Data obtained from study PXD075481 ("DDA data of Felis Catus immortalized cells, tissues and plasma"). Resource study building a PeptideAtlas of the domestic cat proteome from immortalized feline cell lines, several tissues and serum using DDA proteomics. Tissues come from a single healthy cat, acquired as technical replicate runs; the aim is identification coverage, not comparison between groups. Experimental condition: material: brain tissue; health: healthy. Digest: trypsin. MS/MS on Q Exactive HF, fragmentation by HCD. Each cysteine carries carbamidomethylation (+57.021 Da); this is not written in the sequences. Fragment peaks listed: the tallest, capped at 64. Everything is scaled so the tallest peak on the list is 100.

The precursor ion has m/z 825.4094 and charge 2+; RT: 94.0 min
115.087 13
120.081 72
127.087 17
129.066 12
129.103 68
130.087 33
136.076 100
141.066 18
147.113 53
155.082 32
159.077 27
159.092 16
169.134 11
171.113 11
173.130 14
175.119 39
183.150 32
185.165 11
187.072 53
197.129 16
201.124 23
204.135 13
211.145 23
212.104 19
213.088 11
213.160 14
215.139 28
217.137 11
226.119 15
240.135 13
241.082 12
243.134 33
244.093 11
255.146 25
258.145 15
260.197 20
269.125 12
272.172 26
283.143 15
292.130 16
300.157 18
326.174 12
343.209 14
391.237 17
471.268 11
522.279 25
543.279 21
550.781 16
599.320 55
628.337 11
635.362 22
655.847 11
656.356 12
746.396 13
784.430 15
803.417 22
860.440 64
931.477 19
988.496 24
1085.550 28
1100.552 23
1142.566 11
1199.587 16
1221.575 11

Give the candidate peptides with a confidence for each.
#1 GELEEDNEVLMMIK: 90%

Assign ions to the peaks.
y1-H2O at 129.103; y1-NH3 at 130.087; y1 at 147.113; a2 at 159.077; b2 at 187.072; y2 at 260.197; b3 at 300.157; y3 at 391.237; y4 at 522.279; y5 at 635.362; y10 at 1221.575

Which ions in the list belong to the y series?
y1, y2, y3, y4, y5 and y10.

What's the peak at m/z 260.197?
The signal at m/z 260.197 corresponds to y2, namely the last 2 residues (IK), charge 1+.

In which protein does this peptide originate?
CutA divalent cation tolerance homolog (CUTA, A0ABI8AFD8), residues 117 to 130.

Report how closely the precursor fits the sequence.
The expected m/z is 825.3917, making the error +21.5 ppm.